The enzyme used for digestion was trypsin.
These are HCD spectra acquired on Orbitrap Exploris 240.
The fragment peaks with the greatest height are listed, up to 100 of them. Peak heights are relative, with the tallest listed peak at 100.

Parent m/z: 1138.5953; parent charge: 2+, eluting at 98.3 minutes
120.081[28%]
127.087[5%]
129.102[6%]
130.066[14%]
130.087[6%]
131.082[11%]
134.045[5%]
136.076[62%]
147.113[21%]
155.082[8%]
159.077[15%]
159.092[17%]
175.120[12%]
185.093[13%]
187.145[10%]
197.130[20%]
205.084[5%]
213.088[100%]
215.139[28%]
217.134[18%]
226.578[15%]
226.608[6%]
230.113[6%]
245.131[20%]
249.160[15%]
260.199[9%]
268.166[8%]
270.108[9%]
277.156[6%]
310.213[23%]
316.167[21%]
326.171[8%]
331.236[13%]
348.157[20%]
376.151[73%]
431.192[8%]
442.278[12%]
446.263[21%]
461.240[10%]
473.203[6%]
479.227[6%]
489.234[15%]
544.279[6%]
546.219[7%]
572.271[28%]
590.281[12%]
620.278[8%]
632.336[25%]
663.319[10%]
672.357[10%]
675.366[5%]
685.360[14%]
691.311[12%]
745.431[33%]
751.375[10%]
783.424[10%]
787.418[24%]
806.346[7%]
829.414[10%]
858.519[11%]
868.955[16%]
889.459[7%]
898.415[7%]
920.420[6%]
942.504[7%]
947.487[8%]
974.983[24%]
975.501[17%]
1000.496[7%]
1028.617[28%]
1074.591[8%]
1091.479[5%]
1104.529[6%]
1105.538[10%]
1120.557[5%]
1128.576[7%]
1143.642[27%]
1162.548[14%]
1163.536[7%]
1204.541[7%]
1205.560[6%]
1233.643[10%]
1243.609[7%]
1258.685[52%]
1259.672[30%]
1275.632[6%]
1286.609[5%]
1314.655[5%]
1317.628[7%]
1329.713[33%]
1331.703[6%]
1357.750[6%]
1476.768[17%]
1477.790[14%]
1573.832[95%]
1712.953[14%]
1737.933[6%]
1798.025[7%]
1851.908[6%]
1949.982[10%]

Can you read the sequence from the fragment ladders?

Since the precursor at m/z 1138.5953 has charge 2+, its neutral mass is 2275.176 Da.

y ladder, starting at 19.018 for water plus a proton, read from the C-terminus:
y1 147.113: +128.095 = K
y2 260.199: +113.086 = L/I
y3 331.236: +71.037 = A
y4 446.263: +115.027 = D
y5 632.336: +186.073 = W
y6 745.431: +113.095 = L/I
y7 858.519: +113.088 = L/I
y9 1028.617: +170.098 = a mass that would fit A + V, or G + L/I
y10 1143.642: +115.025 = D
y11 1258.685: +115.043 = a gap consistent with D
y12 1329.713: +71.028 = A
y13 1476.768: +147.055 = F
y14 1573.832: +97.064 = P
y16 1851.908: +278.076 = a mass that would fit D + Y, or M + M(+15.99)
From the final y ion to the full peptide (MH+): 424.28 = an open gap

b-ion series, N-terminus onward, starting at 1.007 (a proton):
b2 215.139: +214.132 = a mass that would fit L/I + T
b? 947.487: +732.348 = an open gap

Between the cleavages of b 215.139 and y 1851.908, by the precursor mass: 210.14 = a mass that would fit L/I + P

Combined: <214.132><210.14><278.076>PFA<115.043>D<170.098>LLWDALK. These steps give only the mass of each gap. I and L are not distinguished.

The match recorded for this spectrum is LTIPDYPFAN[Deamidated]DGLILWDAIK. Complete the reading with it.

214.132: LT, 214.132 by calculation
210.14: IP, 210.137 by calculation
278.076: DY, 278.090 by calculation
115.043: N[Deamidated], 115.027 by calculation
170.098: GL, 170.106 by calculation
The peptide's calculated mass is 2275.178 Da.

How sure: 99%
Fragment matches: 147.113 -> y1; 260.199 -> y2; 331.236 -> y3; 446.263 -> y4; 632.336 -> y5; 745.431 -> y6; 858.519 -> y7; 1028.617 -> y9; 1143.642 -> y10; 1258.685 -> y11; 1329.713 -> y12; 1476.768 -> y13; 1573.832 -> y14; 787.418 -> y14^2; 868.955 -> y15^2; 1851.908 -> y16; 974.983 -> y17^2; 215.139 -> b2; 947.487 -> b8; 129.102 -> y1-H2O; 130.087 -> y1-NH3; 197.130 -> b2-H2O; 310.213 -> b3-H2O; 685.360 -> b6-H2O; 1000.496 -> b9-H2O; 187.145 -> a2; 185.093 -> internal PD-CO; 213.088 -> internal PD; 217.134 -> internal PF-CO; 245.131 -> internal PF; 316.167 -> internal PFA; 326.171 -> internal IPD; 376.151 -> internal PDY; 431.192 -> internal PFAN[Deamidated]; 473.203 -> internal PDYP; 479.227 -> internal YPFA; 489.234 -> internal IPDY; 546.219 -> internal PFAN[Deamidated]D; 691.311 -> internal PDYPFA; 120.081 -> imm(F); 136.076 -> imm(Y); 159.092 -> imm(W)